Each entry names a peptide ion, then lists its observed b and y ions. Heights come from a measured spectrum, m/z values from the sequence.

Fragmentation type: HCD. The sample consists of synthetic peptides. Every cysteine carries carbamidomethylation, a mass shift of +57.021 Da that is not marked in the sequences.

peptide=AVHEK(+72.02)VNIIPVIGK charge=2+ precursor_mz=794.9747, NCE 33
147.113 (12%) "y1"
171.113 (2%) "b2"
204.134 (47%) "y2"
308.172 (32%) "b3"
317.218 (54%) "y3"
416.287 (5%) "y4"
425.725 (7%) "b7^2"
437.214 (24%) "b4"
482.267 (17%) "b8^2"
513.340 (100%) "y5"
538.809 (5%) "b9^2"
587.335 (2%) "b10^2"
626.424 (10%) "y6"
637.330 (34%) "b5"
709.922 (21%) "y12^2"
736.399 (33%) "b6"
739.508 (2%) "y7"
759.456 (2%) "y13^2"
850.442 (44%) "b7"
853.551 (8%) "y8"
952.619 (9%) "y9"
963.526 (78%) "b8"
1076.610 (59%) "b9"
1152.735 (8%) "y10"
1173.663 (3%) "b10"
1272.731 (8%) "b11"
1281.778 (11%) "y11"
1385.815 (2%) "b12"
1418.837 (1%) "y12"

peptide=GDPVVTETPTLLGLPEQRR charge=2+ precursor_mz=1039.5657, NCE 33
175.119 (3%) "y1"
270.108 (2%) "b3"
369.177 (3%) "b4"
459.279 (2%) "y3"
468.245 (2%) "b5"
640.378 (3%) "y11^2"
685.374 (2%) "y5"
690.902 (6%) "y12^2"
805.947 (2%) "y14^2"
855.480 (3%) "y7"
953.541 (100%) "y17^2"
1279.748 (3%) "y11"
1380.796 (1%) "y12"
1610.886 (1%) "y14"

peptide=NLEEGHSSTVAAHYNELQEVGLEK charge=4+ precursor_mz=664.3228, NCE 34
147.113 (82%) "y1"
228.134 (36%) "b2"
276.155 (51%) "y2"
357.177 (9%) "b3"
389.239 (18%) "y3"
446.261 (100%) "y4"
545.329 (51%) "y5"
674.372 (65%) "y6"
680.300 (7%) "b6"
729.865 (27%) "y12^2"
748.842 (9%) "b14^2"
765.383 (8%) "y13^2"
800.902 (11%) "y14^2"
802.430 (43%) "y7"
805.863 (8%) "b15^2"
809.719 (27%) "y22^3"
847.414 (10%) "y23^3"
850.436 (17%) "y15^2"
854.364 (8%) "b8"
870.385 (40%) "b16^2"
915.515 (21%) "y8"
926.927 (8%) "b17^2"
944.476 (16%) "y17^2"
987.992 (31%) "y18^2"
1044.557 (10%) "y9"
1085.032 (9%) "y20^2"
1158.600 (45%) "y10"
1321.663 (43%) "y11"

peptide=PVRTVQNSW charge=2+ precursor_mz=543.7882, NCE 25
197.128 (10%) "b2"
205.097 (86%) "y1"
292.129 (76%) "y2"
341.206 (17%) "b6^2"
353.230 (15%) "b3"
398.227 (56%) "b7^2"
406.172 (19%) "y3"
441.743 (100%) "b8^2"
454.277 (5%) "b4"
534.231 (10%) "y4"
553.346 (41%) "b5"
681.404 (80%) "b6"
734.347 (3%) "y6"
795.447 (76%) "b7"
882.479 (90%) "b8"
890.448 (17%) "y7"
989.516 (5%) "y8"

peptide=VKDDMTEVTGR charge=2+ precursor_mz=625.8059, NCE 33
175.119 (12%) "y1"
228.171 (9%) "b2"
232.140 (4%) "y2"
333.188 (4%) "y3"
343.198 (4%) "b3"
432.257 (8%) "y4"
458.225 (4%) "b4"
561.299 (9%) "y5"
576.272 (43%) "y10^2"
589.265 (2%) "b5"
662.347 (21%) "y6"
793.387 (22%) "y7"
819.355 (2%) "b7"
908.414 (23%) "y8"
1023.441 (100%) "y9"
1151.536 (4%) "y10"

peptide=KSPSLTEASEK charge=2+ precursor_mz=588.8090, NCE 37
147.113 (26%) "y1"
216.134 (31%) "b2"
276.155 (10%) "y2"
363.187 (28%) "y3"
434.225 (46%) "y4"
481.245 (72%) "y9^2"
524.761 (3%) "y10^2"
563.267 (28%) "y5"
664.315 (56%) "y6"
743.393 (3%) "b7"
777.399 (38%) "y7"
864.431 (64%) "y8"
961.484 (100%) "y9"
1030.505 (10%) "b10"
1048.516 (38%) "y10"

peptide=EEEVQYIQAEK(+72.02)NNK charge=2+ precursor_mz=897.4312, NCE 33
147.113 (27%) "y1"
259.092 (76%) "b2"
261.156 (21%) "y2"
375.199 (61%) "y3"
388.135 (100%) "b3"
575.315 (69%) "y4"
704.357 (28%) "y5"
775.394 (100%) "y6"
903.453 (81%) "y7"
1016.537 (95%) "y8"
1179.600 (87%) "y9"
1307.659 (34%) "y10"

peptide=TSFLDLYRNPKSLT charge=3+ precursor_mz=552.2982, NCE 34
120.066 (17%) "y1"
189.087 (84%) "b2"
320.182 (4%) "y3"
330.190 (4%) "y6^2"
336.155 (11%) "b3"
448.277 (4%) "y4"
489.772 (7%) "y8^2"
545.329 (21%) "y5"
546.314 (31%) "y9^2"
603.828 (64%) "y10^2"
659.372 (40%) "y6"
660.370 (100%) "y11^2"
711.872 (3%) "b12^2"
733.904 (65%) "y12^2"
768.414 (6%) "b13^2"
777.420 (33%) "y13^2"
815.473 (14%) "y7"
978.537 (23%) "y8"
1091.621 (10%) "y9"
1206.648 (33%) "y10"
1319.732 (7%) "y11"

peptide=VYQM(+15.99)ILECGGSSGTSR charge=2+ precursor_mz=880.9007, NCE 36
175.119 (16%) "y1"
262.151 (6%) "y2"
263.139 (17%) "b2"
391.198 (47%) "b3"
420.220 (11%) "y4"
507.252 (9%) "y5"
538.233 (23%) "b4"
594.284 (6%) "y6"
651.317 (14%) "b5"
708.327 (34%) "y8"
868.358 (64%) "y9"
997.400 (71%) "y10"
1110.496 (100%) "b9"
1223.568 (49%) "y12"

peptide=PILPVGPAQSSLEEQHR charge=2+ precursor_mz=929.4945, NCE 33
175.119 (32%) "y1"
211.144 (97%) "b2"
324.228 (23%) "b3"
440.236 (10%) "y3"
641.313 (20%) "y11^2"
669.823 (47%) "y12^2"
767.884 (100%) "y14^2"
824.426 (20%) "y15^2"
898.438 (15%) "y7"
985.470 (30%) "y8"
1113.528 (41%) "y9"
1184.565 (10%) "y10"
1281.618 (49%) "y11"
1338.640 (54%) "y12"
1437.708 (18%) "y13"
1534.761 (88%) "y14"

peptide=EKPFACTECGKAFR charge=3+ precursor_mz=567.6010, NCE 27
369.689 (2%) "y6^2"
393.224 (2%) "y3"
482.216 (18%) "b8^2"
484.735 (1%) "y8^2"
564.750 (4%) "y9^2"
578.341 (2%) "y5"
600.268 (11%) "y10^2"
673.803 (9%) "y11^2"
722.329 (100%) "y12^2"
738.372 (2%) "y6"
867.414 (1%) "y7"
968.462 (2%) "y8"
1128.492 (2%) "y9"
1199.530 (3%) "y10"

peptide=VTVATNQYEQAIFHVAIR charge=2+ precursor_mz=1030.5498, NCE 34
175.119 (40%) "y1"
201.123 (9%) "b2"
288.203 (22%) "y2"
300.192 (83%) "b3"
359.240 (6%) "y3"
371.229 (100%) "b4"
472.277 (6%) "b5"
1205.580 (4%) "b11"
1689.871 (33%) "y14"
1760.908 (54%) "y15"

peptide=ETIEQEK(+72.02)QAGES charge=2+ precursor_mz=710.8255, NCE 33
106.050 (51%) "y1"
231.098 (100%) "b2"
235.092 (35%) "y2"
292.114 (44%) "y3"
344.182 (55%) "b3"
363.151 (46%) "y4"
465.724 (52%) "b7^2"
473.224 (44%) "b4"
491.210 (32%) "y5"
529.754 (30%) "b8^2"
565.272 (20%) "b9^2"
601.283 (51%) "b5"
691.326 (27%) "y6"
730.325 (91%) "b6"
930.441 (90%) "b7"
1058.500 (19%) "b8"
1129.537 (15%) "b9"
1186.559 (17%) "b10"